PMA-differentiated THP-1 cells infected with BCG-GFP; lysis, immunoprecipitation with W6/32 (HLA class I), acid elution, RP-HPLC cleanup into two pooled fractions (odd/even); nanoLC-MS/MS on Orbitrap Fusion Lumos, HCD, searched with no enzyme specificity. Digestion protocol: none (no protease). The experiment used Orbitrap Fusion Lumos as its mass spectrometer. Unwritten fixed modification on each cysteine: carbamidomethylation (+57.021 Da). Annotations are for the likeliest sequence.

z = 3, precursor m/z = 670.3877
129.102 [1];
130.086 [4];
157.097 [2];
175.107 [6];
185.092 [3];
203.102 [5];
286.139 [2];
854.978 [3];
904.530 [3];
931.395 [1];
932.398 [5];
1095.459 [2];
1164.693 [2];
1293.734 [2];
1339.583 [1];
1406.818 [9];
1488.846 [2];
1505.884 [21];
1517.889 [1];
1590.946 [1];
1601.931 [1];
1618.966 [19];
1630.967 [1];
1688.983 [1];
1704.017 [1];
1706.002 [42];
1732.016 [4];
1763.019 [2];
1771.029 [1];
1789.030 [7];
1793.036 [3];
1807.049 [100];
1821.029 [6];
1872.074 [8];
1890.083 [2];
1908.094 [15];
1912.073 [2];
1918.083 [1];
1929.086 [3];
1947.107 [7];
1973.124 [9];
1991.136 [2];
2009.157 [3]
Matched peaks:
- 1164.693: y10
- 1293.734: y11 +E
- 1406.818: y12 +L
- 1505.884: y13 +V
- 1618.966: y14 +L
- 1706.002: y15 +S
- 1807.049: y16 +T
- 1908.094: y17 +T
- 203.102: b2 +TT
- 1821.029: b16
- 904.530: y8-NH3
- 1601.931: y14-NH3
- 1688.983: y15-NH3
- 1789.030: y16-H2O
- 1890.083: y17-H2O
- 185.092: b2-H2O
- 286.139: b3-H2O
- 175.107: a2
- 1793.036: a16
Candidate: TTTSLVLERSLNRVHLLG, near certain
Calculated monoisotopic mass: 2008.1429 Da
Error: -0.8 ppm
Matched intensity: 79%
Bond coverage: 9 of 17
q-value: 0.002
From protein: Single-stranded DNA-binding protein, mitochondrial (SSBP1, Q04837)
Residues: 20-37
Order taken from the database: R9-L16, L17-G18